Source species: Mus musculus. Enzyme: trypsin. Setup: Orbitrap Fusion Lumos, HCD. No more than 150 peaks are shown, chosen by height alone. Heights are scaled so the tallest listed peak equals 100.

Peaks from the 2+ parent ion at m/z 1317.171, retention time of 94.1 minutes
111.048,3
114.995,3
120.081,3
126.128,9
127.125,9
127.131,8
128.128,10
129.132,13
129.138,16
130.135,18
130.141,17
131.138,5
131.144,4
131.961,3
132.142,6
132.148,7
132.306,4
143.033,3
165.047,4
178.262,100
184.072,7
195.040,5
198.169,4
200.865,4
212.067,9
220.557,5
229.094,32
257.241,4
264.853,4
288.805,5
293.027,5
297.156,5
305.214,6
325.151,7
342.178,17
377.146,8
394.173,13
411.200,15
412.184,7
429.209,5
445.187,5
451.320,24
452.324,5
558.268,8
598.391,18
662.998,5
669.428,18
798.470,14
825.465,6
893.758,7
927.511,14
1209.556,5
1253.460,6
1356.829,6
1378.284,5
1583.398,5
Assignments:
m/z 451.320: y1 +K[TMTpro]
m/z 598.391: y2 +F
m/z 669.428: y3 +A
m/z 798.470: y4 +E
m/z 927.511: y5 +E
m/z 229.094: b2 +NN
m/z 342.178: b3 +L
m/z 429.209: b4 +S
m/z 212.067: b2-NH3
m/z 325.151: b3-NH3
m/z 411.200: b4-H2O
m/z 412.184: b4-NH3
m/z 558.268: b5-H2O
m/z 120.081: imm(F)
m/z 305.214: whole tag
m/z 126.128: reporter
m/z 127.125: reporter
m/z 127.131: reporter
m/z 128.128: reporter
m/z 129.132: reporter
m/z 129.138: reporter
m/z 130.135: reporter
m/z 130.141: reporter
m/z 131.138: reporter
m/z 131.144: reporter
m/z 132.142: reporter
m/z 132.148: reporter
m/z 452.324: y1+i
Best hit: NNLSFIETSALDSTNVEEAFK[TMTpro] 90%
Formula: C109[13C]7H182N26[15N]2O41
Intensity explained: 57%
Bonds covered: 8 of 20
Protein: Ras-related protein Rab-11B (Rab11b, P46638)
Protein positions: 146-166
Protein's organism: Mus musculus
Measured neutral mass: 2632.327 Da